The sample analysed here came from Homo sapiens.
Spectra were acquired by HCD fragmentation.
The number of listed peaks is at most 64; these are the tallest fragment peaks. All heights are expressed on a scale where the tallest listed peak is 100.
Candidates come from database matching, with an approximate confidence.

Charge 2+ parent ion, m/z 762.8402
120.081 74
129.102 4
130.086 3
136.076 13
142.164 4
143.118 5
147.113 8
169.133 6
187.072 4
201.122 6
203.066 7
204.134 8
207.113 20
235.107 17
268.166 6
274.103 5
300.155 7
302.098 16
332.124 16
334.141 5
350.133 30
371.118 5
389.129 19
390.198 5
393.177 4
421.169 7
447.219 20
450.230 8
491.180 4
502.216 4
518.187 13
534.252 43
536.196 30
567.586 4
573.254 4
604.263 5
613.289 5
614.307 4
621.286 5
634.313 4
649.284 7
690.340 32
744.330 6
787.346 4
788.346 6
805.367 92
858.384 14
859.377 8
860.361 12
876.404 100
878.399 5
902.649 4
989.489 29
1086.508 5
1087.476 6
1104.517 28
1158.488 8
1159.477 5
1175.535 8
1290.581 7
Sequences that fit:
* FSDADLADGVSGGEGK: very likely
Formula: C63H97N17O27; Bond coverage: 12 of 15; From protein: CD99 antigen (CD99, P14209); Protein positions: 90-105; Organism: Homo sapiens; Neutral mass: 1523.666 Da
Fragment assignments: Imm-F = 120.081, y(1)-H2O = 129.102, y(1)-NH3 = 130.086, y(1) = 147.113, int DA = 187.072, int SD = 203.066, y(2) = 204.134, a(2) = 207.113, b(2) = 235.107, int SDA = 274.103, int ADL = 300.155, int DAD = 302.098, b(3)-H2O = 332.124, b(3) = 350.133, int SDAD = 389.129, y(4) = 390.198, a(4) = 393.177, b(4) = 421.169, y(5) = 447.219, b(5)-H2O = 518.187, y(6) = 534.252, b(5) = 536.196, a(6) = 621.286, b(6) = 649.284, y(8) = 690.340, y(9)-H2O = 787.346, y(9)-NH3 = 788.346, y(9) = 805.367, y(10)-H2O = 858.384, y(10)-NH3 = 859.377, y(10) = 876.404, y(11) = 989.489, y(12)-H2O = 1086.508, y(12)-NH3 = 1087.476, y(12) = 1104.517, y(14) = 1290.581